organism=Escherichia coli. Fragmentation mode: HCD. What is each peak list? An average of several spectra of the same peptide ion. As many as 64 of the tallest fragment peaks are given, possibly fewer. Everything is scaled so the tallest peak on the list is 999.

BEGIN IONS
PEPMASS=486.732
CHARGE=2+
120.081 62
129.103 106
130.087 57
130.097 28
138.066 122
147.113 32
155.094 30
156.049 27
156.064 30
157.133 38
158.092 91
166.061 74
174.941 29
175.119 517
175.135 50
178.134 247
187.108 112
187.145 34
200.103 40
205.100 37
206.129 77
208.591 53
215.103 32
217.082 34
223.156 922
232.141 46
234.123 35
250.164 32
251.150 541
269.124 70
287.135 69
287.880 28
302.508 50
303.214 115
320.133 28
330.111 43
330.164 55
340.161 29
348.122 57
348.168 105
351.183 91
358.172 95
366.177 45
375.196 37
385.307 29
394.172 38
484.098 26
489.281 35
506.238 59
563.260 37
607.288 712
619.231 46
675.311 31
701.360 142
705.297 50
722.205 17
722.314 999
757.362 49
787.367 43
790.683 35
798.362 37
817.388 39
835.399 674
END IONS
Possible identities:
- HLDTMAER [99%]
Modifications: none; Elemental formula: C39H65N13O14S; Intensity explained: 67%; Bonds covered: 6 of 7; From protein: DNA protection during starvation protein (dps, P0ABT2); Protein positions: 76-83; Order not fixed by the main ion series: A6-E7
Matched peaks:
| m/z | ion |
|---|---|
| 158.092 | y(1)-NH3 |
| 175.119 | y(1) |
| 217.082 | internal DT |
| 223.156 | a(2) |
| 251.150 | b(2) |
| 287.135 | y(2)-NH3 |
| 330.111 | internal DTM-H2O |
| 330.164 | internal LDT |
| 348.122 | internal DTM |
| 348.168 | b(3)-H2O |
| 358.172 | y(3)-NH3 |
| 366.177 | b(3) |
| 375.196 | y(3) |
| 506.238 | y(4) |
| 607.288 | y(5) |
| 722.314 | y(6) |
| 817.388 | y(7)-H2O |
| 835.399 | y(7) |